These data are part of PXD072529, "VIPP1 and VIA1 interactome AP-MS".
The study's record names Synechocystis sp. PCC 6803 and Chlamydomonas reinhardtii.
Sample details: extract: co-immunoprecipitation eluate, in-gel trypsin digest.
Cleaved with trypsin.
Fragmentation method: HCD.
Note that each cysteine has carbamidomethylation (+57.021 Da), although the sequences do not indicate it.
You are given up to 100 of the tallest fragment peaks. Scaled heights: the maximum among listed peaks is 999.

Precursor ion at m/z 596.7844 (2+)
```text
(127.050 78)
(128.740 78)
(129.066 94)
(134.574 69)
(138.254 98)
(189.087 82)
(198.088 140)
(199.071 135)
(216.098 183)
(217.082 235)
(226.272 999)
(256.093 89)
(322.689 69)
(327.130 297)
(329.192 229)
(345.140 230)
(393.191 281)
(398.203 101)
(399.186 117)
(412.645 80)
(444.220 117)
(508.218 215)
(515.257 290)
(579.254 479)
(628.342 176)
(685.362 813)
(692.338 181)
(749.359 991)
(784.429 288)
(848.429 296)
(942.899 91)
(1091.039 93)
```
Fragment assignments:
ion	m/z
y3	393.191
y4	508.218
y5	579.254
y6	692.338
y7	749.359
y8	848.429
b2	129.066
b3	216.098
b4	345.140
y3-CH4SO	329.192
y4-CH4SO	444.220
y5-CH4SO	515.257
y6-CH4SO	628.342
y7-CH4SO	685.362
y8-CH4SO	784.429
b3-H2O	198.088
b4-H2O	327.130
SE-CO internal	189.087
SE-H2O internal	199.071
SE internal	217.082
Peptide: AGSEVGLAN[Deamidated]AM[Oxidation]R (99%)
Calculated mass: 1191.5554 Da
Precursor mass error: -1.0 ppm
Explained intensity: 75%
Backbone bonds with an ion: 8 of 11
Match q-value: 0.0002
Protein match: glutamate--tRNA ligase (CHLRE_11g467547v5, A8JF35)
Protein positions: 364-375
Organism: Chlamydomonas reinhardtii